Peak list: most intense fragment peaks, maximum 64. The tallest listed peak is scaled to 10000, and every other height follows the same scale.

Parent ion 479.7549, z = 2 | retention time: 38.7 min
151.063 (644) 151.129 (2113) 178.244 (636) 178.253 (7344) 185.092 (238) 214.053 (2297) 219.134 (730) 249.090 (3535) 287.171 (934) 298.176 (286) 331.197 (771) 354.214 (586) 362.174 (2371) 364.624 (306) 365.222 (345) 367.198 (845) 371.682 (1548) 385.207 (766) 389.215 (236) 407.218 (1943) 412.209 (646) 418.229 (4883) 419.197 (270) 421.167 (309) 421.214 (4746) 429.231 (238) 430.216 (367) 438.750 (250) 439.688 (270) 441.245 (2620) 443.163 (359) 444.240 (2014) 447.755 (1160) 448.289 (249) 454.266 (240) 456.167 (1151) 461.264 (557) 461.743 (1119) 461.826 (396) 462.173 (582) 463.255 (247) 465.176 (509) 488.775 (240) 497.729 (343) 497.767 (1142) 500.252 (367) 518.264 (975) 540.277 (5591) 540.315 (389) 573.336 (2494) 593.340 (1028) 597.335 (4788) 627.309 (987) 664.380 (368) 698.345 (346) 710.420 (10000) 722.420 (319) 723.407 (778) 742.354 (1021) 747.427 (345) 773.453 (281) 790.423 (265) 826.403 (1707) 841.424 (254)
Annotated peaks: b2 at 249.090 | b3-CH4SO at 298.176 | y3 at 354.214 | b3 at 362.174 | b7²⁺ at 371.682 | b8-H2O²⁺ at 412.209 | b4 at 419.197 | b8²⁺ at 421.214 | y8²⁺ at 429.231 | y4 at 441.245 | parent-CH4SO²⁺ at 447.755 | b5-CH4SO at 454.266 | b5-H2O at 500.252 | b5 at 518.264 | y5 at 540.315 | y6 at 597.335 | y7 at 710.420 | b7 at 742.354 | b8 at 841.424
Candidate peptides:
* TM[Oxidation]LGVSHVV (prob. 0.99)
Molecular formula: C41H71N11O13S
Neutral mass: 957.495 Da
Apparently also in the isolation window: SPQQVSAQL (2+), giving b2 at 185.092 | y3 at 331.197 | y4 at 418.229 | b5 at 540.277 | b6 at 627.309 | b7 at 698.345 | b8 at 826.403

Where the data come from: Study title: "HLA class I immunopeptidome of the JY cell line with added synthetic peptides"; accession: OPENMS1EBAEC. This one is from Homo sapiens. Sample conditions: strain: JY cell line. Keep in mind that nobody digested this sample with a protease before measuring it. Tandem mass spectra were obtained by CID.